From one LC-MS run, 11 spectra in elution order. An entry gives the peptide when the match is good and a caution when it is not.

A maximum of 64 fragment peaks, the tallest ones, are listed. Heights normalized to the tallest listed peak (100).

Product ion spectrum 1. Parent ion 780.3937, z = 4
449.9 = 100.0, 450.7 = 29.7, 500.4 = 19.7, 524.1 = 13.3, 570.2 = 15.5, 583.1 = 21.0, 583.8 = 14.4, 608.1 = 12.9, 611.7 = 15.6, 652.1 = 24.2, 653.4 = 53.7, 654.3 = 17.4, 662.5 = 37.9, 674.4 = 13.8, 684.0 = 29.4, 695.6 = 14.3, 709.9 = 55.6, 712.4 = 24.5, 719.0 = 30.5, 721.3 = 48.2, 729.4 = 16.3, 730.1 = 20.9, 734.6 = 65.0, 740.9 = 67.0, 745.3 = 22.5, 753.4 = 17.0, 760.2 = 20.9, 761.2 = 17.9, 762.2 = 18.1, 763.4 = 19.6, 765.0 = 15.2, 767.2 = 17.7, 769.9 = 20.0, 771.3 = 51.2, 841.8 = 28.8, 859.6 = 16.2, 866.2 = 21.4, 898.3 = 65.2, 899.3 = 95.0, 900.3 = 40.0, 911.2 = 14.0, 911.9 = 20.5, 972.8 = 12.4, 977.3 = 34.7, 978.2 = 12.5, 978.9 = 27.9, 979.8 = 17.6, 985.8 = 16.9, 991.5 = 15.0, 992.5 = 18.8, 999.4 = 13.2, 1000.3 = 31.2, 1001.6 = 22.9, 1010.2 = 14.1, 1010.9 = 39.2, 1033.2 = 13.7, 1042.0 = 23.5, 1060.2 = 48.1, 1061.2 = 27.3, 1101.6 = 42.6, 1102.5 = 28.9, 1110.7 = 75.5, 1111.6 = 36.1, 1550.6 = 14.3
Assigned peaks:
y5+: 608.1
y6+: 745.3
y8+: 899.3
y9+: 1000.3
y13++: 721.3
y15++: 841.8
y16++: 898.3
y18++: 977.3
y18+++: 652.1
y19++: 1042.0
y26+++: 978.9
b7+: 760.2
b11++: 611.7
b12++: 662.5
b13++: 719.0
b18++: 1010.9
b19++: 1060.2
b20++: 1110.7
b20+++: 740.9
y19-H2O++: 1033.2
b18-H2O++: 1001.6
b20-H2O++: 1101.6
b5+ or y14+++: 524.1
y8+ isotope: 900.3
Putative peptide: ALSDHHVYLEGTLLKPNMVTPGHAC[+57.0215]TQ[+0.9840]K (more likely than not); alternatively ALSDHHVYLEGTLLKPN[+0.9840]MVTPGHAC[+57.0215]TQK (less likely)
The site of the modification is ambiguous.

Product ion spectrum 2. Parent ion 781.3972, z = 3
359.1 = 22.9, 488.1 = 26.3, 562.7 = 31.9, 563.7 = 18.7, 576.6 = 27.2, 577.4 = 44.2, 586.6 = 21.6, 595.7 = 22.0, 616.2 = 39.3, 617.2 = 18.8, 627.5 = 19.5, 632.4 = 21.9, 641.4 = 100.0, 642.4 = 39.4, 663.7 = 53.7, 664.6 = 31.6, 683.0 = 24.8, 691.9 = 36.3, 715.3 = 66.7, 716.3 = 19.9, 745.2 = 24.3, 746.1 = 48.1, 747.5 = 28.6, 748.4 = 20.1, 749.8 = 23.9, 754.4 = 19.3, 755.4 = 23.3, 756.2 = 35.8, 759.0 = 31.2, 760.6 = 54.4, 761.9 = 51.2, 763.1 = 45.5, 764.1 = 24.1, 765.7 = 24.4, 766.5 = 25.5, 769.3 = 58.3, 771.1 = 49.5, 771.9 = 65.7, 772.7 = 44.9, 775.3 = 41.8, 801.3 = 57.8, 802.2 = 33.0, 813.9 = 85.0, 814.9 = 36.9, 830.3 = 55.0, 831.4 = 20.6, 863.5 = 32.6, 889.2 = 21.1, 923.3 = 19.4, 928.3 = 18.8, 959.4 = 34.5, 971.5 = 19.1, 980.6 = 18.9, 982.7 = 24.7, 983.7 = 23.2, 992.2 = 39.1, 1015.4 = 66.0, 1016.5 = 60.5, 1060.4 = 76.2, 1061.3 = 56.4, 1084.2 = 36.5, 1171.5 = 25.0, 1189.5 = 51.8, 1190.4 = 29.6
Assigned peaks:
y3+: 359.1
y4+: 488.1
y5+: 616.2
y6+: 715.3
y7+: 830.3
y8+: 959.4
y9+: 1060.4
y10+: 1189.5
y10++: 595.7
y11++: 663.7
y13++: 771.1
b7+: 801.3
b9+: 1015.4
b10++: 576.6
b11++: 641.4
b12++: 691.9
b13++: 756.2
b14++: 813.9
b15++: 863.5
b17++: 992.2
b19++: 1084.2
y10-H2O+: 1171.5
b11-H2O++: 632.4
b13-H2O++: 747.5
parent-H2O+++: 775.3
y5+ isotope: 617.2
y6+ isotope: 716.3
b7+ isotope: 802.2
y7+ isotope: 831.4
y9+ isotope: 1061.3
y10+ isotope: 1190.4
Putative peptide: LGLMRDDTLHETEDVKEAIR picked at isotope +1 (highly likely)
Monoisotopic mass: 2340.1744 Da
Explained intensity: 55%

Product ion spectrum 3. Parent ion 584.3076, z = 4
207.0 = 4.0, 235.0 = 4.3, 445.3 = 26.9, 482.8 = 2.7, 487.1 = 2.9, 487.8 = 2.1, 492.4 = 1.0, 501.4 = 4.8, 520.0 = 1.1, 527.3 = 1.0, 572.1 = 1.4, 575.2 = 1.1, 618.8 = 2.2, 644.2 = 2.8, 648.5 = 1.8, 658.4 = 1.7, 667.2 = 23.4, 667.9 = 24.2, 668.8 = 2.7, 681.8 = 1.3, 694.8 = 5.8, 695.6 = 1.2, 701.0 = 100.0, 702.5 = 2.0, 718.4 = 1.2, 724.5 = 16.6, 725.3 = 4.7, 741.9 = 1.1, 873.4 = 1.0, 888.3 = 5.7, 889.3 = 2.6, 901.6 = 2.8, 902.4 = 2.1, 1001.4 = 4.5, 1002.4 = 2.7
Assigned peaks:
y11++: 618.8
y12++: 667.2
y12+++: 445.3
y16++: 901.6
y17+++: 644.2
y19+++: 701.0
y20+++: 724.5
b2+: 235.0
b8+: 888.3
b9+: 1001.4
b9++: 501.4
a2+: 207.0
b8+ isotope: 889.3
b9+ isotope: 1002.4
Putative peptide: YAGLKPEELPTCESLKDTIAR (highly likely)
Monoisotopic mass: 2333.1937 Da
Explained intensity: 76%

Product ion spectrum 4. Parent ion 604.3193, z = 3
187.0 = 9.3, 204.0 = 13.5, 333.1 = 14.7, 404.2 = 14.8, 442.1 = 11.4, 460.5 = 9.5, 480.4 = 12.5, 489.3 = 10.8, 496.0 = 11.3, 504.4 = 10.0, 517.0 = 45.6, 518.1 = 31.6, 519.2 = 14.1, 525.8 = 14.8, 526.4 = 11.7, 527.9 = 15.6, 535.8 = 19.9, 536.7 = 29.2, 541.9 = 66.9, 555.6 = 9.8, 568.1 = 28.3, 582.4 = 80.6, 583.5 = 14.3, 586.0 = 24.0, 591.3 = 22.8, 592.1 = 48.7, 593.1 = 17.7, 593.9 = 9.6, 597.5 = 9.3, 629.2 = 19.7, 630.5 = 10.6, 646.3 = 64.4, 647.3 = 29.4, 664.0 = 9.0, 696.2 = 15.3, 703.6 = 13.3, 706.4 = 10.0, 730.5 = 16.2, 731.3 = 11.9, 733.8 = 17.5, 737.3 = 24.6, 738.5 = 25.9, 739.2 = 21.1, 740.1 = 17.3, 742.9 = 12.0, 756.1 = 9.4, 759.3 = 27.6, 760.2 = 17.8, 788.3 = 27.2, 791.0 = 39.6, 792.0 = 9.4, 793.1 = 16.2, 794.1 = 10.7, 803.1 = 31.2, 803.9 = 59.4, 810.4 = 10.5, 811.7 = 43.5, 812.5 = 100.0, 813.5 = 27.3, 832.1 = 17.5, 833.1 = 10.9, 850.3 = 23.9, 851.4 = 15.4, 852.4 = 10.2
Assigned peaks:
y2+: 204.0
y3+: 333.1
y4+: 404.2
y6+: 646.3
y7+: 759.3
y9++: 480.4
y10++: 536.7
y13++: 706.4
y15++: 812.5
b2+: 187.0
b10++: 526.4
b15++: 803.9
y6+ isotope: 647.3
Putative peptide: VSPN[+0.9840]PELLSLLQNAEGK picked at isotope +1 (more likely than not); alternatively VSPNPELLSLLQN[+0.9840]AEGK picked at isotope +1 (less likely)

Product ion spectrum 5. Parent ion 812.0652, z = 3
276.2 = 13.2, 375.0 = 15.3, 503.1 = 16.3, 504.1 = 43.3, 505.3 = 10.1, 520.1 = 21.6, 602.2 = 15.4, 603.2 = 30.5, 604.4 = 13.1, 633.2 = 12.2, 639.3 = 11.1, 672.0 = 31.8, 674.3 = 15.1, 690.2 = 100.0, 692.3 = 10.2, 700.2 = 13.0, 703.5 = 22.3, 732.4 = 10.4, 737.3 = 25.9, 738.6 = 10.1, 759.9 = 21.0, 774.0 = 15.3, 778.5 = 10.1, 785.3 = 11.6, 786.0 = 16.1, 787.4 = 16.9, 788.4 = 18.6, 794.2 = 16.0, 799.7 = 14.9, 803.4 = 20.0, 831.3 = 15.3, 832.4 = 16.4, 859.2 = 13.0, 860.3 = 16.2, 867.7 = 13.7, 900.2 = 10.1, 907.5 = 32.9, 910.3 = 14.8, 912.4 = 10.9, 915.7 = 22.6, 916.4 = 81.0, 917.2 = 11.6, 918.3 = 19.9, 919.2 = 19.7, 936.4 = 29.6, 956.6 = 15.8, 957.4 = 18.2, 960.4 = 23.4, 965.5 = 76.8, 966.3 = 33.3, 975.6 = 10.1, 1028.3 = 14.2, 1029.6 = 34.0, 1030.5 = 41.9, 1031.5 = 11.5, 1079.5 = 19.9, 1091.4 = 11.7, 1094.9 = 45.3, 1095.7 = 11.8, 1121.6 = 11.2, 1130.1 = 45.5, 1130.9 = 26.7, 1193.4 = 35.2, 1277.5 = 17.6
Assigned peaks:
y3+: 375.0
y4+: 504.1
y5+: 603.2
y7+: 831.3
y8+: 960.4
y9+: 1091.4
y11+: 1277.5
y11++: 639.3
y12++: 703.5
y13++: 759.9
y15++: 867.7
b6+: 700.2
b7+: 787.4
b9+: 1028.3
b12++: 672.0
b13++: 737.3
b15++: 859.2
b16++: 916.4
b17++: 965.5
b18++: 1030.5
b19++: 1094.9
b20++: 1130.1
b17-H2O++: 956.6
Putative peptide: KLETDISQIQGEMEDIVQ[+0.9840]EAR picked at isotope +1 (highly likely)
Monoisotopic mass: 2432.1741 Da
Explained intensity: 45%

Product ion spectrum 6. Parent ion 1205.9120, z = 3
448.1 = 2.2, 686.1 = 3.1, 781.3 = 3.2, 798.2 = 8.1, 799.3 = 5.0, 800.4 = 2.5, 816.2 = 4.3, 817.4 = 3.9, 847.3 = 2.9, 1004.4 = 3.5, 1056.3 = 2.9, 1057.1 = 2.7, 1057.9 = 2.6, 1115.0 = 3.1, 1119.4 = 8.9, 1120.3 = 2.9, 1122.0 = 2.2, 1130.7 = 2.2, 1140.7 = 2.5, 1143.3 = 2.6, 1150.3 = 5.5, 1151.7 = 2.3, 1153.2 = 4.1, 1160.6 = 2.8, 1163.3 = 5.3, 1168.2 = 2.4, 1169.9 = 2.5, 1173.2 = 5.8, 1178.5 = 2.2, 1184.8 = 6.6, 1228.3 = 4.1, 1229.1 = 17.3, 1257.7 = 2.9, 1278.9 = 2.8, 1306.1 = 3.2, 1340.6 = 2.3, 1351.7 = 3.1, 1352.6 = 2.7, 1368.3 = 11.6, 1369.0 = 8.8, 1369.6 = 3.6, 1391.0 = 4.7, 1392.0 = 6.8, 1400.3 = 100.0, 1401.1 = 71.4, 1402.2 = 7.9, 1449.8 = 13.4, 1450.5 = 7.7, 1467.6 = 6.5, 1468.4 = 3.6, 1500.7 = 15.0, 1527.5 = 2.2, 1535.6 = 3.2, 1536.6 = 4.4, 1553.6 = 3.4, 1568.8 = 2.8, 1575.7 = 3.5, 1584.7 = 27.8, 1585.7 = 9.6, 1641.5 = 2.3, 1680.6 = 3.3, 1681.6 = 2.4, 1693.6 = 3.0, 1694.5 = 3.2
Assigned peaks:
y9+: 1119.4
y21++: 1229.1
y24++: 1400.3
y25++: 1449.8
y26++: 1500.7
y28++: 1584.7
b4+: 448.1
b13+: 1369.6
b22++: 1184.8
b29++: 1568.8
b8-H2O+: 798.2
b13-H2O+: 1351.7
b8-H2O+ isotope: 799.3
y9+ isotope: 1120.3
b13-H2O+ isotope: 1352.6
Putative peptide: IGYNPATVPFVPISGWHGDN[+0.9840]MLEPSPNM[+15.9949]PWFK (less likely); alternatively IGYN[+0.9840]PATVPFVPISGWHGDNMLEPSPNM[+15.9949]PWFK (less likely); alternatively IGYNPATVPFVPISGWHGDNMLEPSPNM[+15.9949]PWFK picked at isotope +1 (less likely)

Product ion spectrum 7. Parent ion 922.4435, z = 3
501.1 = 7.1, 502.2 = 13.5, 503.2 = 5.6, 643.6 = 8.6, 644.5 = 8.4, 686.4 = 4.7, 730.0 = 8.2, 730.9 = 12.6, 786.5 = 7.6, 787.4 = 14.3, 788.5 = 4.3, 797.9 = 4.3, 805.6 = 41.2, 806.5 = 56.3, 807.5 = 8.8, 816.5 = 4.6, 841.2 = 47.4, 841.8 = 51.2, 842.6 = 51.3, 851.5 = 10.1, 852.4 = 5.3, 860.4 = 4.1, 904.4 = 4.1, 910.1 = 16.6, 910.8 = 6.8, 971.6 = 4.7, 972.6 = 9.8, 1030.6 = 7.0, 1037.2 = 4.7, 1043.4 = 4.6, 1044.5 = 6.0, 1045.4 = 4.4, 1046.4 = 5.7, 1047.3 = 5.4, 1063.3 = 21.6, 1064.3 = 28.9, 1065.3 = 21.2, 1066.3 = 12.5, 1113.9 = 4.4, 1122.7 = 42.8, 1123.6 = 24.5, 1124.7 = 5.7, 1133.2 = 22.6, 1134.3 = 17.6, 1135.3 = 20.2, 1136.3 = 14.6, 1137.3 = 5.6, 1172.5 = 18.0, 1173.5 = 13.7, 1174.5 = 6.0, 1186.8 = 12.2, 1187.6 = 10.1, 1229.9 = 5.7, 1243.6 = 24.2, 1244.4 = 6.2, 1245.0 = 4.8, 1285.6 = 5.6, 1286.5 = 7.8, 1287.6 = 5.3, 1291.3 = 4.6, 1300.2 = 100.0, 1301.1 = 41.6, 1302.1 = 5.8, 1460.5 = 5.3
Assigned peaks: none
Putative peptide: no peptide assigned

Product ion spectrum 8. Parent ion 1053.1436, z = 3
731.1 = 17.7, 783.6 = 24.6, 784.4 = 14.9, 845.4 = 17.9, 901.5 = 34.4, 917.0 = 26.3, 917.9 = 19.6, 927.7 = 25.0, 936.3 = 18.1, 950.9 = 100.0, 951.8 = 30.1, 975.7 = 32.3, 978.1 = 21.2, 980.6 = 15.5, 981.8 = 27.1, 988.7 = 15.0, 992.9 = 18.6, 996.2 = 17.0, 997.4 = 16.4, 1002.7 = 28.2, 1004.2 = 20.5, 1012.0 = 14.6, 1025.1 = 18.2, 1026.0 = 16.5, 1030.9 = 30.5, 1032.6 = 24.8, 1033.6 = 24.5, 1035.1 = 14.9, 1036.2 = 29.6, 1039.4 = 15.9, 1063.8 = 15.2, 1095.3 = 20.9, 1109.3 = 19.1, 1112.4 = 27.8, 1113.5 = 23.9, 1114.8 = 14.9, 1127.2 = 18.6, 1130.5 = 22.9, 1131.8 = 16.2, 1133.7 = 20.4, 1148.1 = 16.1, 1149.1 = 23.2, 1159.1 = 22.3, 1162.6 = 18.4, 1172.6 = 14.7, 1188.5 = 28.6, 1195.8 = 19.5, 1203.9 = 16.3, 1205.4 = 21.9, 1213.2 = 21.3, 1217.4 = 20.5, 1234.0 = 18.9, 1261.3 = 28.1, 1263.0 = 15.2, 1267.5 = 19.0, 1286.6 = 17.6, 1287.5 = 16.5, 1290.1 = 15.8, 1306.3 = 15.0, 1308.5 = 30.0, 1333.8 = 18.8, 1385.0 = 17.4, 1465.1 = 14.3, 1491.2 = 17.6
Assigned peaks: none
Putative peptide: no confident match

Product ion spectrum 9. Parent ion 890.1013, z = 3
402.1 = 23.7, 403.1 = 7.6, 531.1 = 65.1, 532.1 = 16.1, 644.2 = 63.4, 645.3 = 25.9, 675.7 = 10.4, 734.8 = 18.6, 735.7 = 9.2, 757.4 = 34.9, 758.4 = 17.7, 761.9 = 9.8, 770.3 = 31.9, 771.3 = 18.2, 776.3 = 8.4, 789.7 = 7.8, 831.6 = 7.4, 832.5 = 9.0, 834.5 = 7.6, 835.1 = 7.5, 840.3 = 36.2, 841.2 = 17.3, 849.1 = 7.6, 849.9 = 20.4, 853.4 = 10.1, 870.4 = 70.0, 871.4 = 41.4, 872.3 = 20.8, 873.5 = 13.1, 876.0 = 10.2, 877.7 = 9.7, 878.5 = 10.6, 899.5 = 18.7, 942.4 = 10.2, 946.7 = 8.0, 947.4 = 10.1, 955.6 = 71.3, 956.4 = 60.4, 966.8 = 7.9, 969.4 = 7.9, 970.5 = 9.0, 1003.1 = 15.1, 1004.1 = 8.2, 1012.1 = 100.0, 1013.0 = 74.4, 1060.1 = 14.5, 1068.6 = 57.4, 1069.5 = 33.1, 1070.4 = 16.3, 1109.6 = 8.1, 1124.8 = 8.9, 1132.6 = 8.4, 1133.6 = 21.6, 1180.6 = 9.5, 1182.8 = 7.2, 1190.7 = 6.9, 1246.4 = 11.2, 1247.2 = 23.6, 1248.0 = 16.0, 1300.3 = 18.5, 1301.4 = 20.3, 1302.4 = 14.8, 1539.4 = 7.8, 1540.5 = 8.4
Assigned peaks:
y3+: 402.1
y4+: 531.1
y5+: 644.2
y6+: 757.4
y7+: 870.4
y8+: 969.4
y15++: 776.3
y7-NH3+: 853.4
y10-H2O+: 1109.6
y11-H2O+: 1180.6
b20-H2O++: 947.4
y3+ isotope: 403.1
y4+ isotope: 532.1
y5+ isotope: 645.3
y6+ isotope: 758.4
y7+ isotope: 871.4
Putative peptide: DCVGPEVENACANPAAGTVILLENLR (highly likely)
Monoisotopic mass: 2667.2996 Da
Explained intensity: 30%

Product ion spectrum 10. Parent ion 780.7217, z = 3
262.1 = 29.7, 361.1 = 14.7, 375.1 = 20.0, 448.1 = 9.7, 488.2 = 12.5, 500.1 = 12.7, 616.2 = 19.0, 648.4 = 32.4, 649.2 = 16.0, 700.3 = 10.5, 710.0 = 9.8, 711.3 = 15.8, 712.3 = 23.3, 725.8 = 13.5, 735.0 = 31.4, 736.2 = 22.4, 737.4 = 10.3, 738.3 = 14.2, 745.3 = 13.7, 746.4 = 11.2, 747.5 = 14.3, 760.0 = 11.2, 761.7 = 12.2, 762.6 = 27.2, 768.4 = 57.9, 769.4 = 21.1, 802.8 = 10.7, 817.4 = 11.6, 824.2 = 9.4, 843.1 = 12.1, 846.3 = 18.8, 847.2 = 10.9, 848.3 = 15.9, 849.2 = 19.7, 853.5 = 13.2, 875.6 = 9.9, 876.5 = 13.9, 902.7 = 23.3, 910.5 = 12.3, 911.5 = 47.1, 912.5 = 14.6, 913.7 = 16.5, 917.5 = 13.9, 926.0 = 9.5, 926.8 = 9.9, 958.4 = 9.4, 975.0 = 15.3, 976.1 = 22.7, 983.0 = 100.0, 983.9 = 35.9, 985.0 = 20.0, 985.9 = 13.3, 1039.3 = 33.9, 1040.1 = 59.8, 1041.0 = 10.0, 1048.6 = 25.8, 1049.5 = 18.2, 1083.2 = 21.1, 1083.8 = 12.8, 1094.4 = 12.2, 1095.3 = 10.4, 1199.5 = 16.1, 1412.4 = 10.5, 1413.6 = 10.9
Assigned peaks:
y2+: 262.1
y3+: 375.1
y4+: 488.2
y5+: 616.2
y6+: 745.3
y13++: 710.0
y17++: 911.5
b15++: 747.5
b18++: 926.8
b19++: 983.0
b20++: 1039.3
b21++: 1083.2
b5-H2O+: 500.1
b17-H2O++: 853.5
y14++ or b15-H2O++: 738.3
y7+ or b8-H2O+: 846.3
y8+ or b18-H2O++: 917.5
Putative peptide: EVAAFAQFGSDLDAATQ[+0.9840]QLLSR picked at isotope +1 (highly likely)
Monoisotopic mass: 2338.1441 Da
Explained intensity: 33%

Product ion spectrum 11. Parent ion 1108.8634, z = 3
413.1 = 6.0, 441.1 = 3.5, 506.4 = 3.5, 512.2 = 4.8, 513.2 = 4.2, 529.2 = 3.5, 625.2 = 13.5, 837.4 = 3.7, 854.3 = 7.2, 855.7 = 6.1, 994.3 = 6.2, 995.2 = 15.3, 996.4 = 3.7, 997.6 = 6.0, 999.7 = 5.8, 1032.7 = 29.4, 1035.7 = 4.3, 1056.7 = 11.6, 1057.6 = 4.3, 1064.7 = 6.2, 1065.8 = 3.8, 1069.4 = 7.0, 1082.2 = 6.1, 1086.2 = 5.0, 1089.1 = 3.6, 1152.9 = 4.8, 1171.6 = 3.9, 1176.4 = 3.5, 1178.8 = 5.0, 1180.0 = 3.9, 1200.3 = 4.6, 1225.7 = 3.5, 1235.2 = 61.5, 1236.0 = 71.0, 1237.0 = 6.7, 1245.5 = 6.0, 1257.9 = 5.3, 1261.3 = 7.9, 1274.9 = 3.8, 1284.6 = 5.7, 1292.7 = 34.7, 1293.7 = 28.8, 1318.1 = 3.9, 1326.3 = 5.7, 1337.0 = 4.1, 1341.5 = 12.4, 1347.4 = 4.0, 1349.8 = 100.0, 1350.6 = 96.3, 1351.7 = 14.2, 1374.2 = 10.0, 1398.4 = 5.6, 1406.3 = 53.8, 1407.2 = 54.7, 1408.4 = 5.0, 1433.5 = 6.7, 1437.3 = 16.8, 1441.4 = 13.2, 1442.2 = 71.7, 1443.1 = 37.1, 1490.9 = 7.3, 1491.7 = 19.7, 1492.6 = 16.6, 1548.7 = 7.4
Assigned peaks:
y5+: 529.2
y17++: 1056.7
y20++: 1235.2
y21++: 1292.7
y22++: 1349.8
y23++: 1406.3
y24++: 1442.2
y25++: 1491.7
y25+++: 995.2
y26+++: 1032.7
b4+: 441.1
b6+: 625.2
b8-H2O+: 837.4
y22-H2O++ or y22-NH3++: 1341.5
Putative peptide: VEIVAIN[+0.9840]DPFIDLNYMVYMFQYDSTHGK picked at isotope +1 (less likely); alternatively VEIVAINDPFIDLN[+0.9840]YMVYMFQYDSTHGK picked at isotope +1 (less likely); alternatively VEIVAINDPFIDLN[+0.9840]YMVYMFQ[+0.9840]YDSTHGK (less likely)

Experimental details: The proteins were cleaved with trypsin. The data were collected using CID fragmentation. Fragments were measured at unit resolution, so match them within 0.5 m/z.